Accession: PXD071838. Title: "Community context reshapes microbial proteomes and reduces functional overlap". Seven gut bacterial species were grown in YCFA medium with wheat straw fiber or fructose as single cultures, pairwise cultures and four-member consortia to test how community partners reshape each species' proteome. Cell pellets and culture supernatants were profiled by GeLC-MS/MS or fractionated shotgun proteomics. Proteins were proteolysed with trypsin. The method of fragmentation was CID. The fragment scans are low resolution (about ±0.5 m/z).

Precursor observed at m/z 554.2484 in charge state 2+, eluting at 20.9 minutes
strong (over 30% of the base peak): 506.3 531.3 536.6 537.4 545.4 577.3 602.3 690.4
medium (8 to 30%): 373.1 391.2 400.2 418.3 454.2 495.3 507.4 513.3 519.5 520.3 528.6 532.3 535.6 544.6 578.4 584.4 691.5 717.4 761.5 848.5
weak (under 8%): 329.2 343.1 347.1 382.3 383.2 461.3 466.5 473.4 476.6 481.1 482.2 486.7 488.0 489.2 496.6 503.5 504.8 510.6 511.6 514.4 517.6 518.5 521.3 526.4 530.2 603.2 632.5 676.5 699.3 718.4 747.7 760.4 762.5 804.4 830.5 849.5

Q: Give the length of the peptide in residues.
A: The peptide has 11 residues.

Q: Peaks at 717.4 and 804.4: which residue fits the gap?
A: gap=87.0; residue=serine (S); residue mass=87.0

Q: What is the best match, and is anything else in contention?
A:
  GSDSALADSER	very strong

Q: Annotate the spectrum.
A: b4-18 at 329.2; b4 at 347.1; y3 at 391.2; b5-18 at 400.2; b5 at 418.3; y4 at 506.3; y4 isotope at 507.4; b6-18 at 513.3; b6-18 isotope at 514.4; b6 at 531.3; b6 isotope at 532.3; prec-18^2+ at 545.4; y5 at 577.3; y5 isotope at 578.4; b7-18 at 584.4; b7 at 602.3; b7 isotope at 603.2; y6 at 690.4; y6 isotope at 691.5; b8-18 at 699.3; b8 at 717.4; b8 isotope at 718.4; y7 at 761.5; y7 isotope at 762.5; b9 at 804.4; y8-18 at 830.5; y8 at 848.5; y8 isotope at 849.5

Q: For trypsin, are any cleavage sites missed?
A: Count: 0.

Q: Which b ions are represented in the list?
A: b4, b5, b6, b7, b8 and b9.

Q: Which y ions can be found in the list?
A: y3, y4, y5, y6, y7 and y8.

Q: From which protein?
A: DUF2142 domain-containing protein (SAMN02745229_02900, A0A1M6A6T5, Butyrivibrio fibrisolvens), residues 199 to 209.